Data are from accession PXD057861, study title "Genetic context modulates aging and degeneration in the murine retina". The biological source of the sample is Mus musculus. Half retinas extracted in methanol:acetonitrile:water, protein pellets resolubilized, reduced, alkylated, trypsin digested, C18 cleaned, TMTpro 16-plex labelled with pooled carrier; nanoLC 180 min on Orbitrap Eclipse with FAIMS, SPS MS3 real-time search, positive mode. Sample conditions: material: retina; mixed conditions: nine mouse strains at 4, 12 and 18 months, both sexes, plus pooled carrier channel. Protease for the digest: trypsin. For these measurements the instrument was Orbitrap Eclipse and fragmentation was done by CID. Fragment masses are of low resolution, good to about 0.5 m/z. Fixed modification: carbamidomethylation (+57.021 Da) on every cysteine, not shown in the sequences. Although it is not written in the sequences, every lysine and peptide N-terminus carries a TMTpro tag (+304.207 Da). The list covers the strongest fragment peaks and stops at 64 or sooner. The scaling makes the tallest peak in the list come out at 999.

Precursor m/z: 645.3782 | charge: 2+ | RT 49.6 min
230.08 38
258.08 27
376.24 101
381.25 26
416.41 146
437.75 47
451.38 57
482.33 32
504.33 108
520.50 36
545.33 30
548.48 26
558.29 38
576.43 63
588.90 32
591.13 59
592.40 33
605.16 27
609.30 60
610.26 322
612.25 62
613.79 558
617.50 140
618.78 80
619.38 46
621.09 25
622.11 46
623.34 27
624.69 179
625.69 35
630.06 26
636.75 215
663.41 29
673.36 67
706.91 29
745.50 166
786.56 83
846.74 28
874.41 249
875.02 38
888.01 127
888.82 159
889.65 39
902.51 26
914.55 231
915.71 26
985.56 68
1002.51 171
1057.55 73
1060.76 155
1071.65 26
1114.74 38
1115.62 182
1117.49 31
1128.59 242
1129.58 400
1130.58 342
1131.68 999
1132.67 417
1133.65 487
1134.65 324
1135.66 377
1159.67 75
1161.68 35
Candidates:
* AQLQEQLR (prob. 99%)
Elemental formula: C49[13C]7H97N15[15N]2O17
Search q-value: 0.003
Protein match: Nuclear mitotic apparatus protein 1 (Numa1, E9Q7G0)
Organism: Mus musculus
Precursor neutral mass: 1288.742 Da
Labelled peaks:
416.41	y3
545.33	y4
673.36	y5
786.56	y6
914.55	y7
376.24	b1
504.33	b2
617.50	b3
745.50	b4
874.41	b5
1002.51	b6
1115.62	b7
985.56	b6-NH3
636.75	precursor-H2O++
915.71	y7 isotope